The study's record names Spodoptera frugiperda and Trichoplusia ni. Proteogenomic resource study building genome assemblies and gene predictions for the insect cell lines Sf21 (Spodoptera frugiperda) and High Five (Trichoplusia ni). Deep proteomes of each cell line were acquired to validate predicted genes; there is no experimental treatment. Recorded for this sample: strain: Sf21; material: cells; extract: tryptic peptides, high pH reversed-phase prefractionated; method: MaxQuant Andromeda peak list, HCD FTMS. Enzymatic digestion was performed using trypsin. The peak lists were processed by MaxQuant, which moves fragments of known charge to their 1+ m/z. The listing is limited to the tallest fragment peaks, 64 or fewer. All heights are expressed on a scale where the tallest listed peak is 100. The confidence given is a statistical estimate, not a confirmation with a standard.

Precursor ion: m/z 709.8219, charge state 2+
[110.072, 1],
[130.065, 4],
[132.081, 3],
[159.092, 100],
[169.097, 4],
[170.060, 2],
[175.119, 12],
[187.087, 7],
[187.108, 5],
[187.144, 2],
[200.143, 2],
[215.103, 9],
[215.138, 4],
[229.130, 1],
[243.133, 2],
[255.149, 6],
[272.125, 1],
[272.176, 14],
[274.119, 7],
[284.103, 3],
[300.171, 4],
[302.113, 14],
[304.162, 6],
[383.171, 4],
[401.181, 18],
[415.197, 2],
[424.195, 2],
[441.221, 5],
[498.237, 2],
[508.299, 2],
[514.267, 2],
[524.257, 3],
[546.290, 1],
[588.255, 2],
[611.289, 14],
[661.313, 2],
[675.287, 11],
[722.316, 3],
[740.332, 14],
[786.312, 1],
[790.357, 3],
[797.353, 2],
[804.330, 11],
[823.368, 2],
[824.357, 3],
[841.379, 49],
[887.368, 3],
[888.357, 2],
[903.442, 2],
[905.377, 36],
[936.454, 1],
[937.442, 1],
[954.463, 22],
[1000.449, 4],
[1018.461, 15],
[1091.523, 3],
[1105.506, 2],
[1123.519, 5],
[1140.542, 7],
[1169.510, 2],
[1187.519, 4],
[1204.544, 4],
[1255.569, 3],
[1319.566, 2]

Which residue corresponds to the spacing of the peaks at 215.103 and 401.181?
With a residue mass of 186.079, tryptophan (W) matches the gap of 186.078.

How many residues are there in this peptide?
The peptide has 11 residues.

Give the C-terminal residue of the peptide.
Arginine [R].

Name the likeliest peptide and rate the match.
VDWLTESM[Oxidation]HER
Conf.: 99%
Alternatives: none found

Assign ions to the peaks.
- 175.119: y1
- 304.162: y2
- 441.221: y3
- 588.255: y4
- 675.287: y5
- 804.330: y6
- 905.377: y7
- 1018.461: y8
- 1204.544: y9
- 1319.566: y10
- 215.103: b2
- 401.181: b3
- 514.267: b4
- 424.195: y3-17
- 524.257: y4-64
- 611.289: y5-64
- 740.332: y6-64
- 786.312: y6-18
- 841.379: y7-64
- 887.368: y7-18
- 888.357: y7-17
- 954.463: y8-64
- 1000.449: y8-18
- 1140.542: y9-64
- 1187.519: y9-17
- 1255.569: y10-64
- 383.171: b3-18
- 187.108: a2
- 187.144: internal LT-28
- 215.138: internal LT
- 272.176: internal WL-28
- 274.119: internal DW-28
- 300.171: internal WL
- 302.113: internal DW
- 415.197: internal DWL
- 110.072: imm. H
- 159.092: imm. W

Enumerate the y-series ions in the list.
y1, y2, y3, y4, y5, y6, y7, y8, y9 and y10.

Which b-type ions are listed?
b2, b3 and b4.

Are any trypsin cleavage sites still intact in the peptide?
No.

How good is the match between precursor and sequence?
-0.3 ppm, based on a calculated m/z of 709.8221.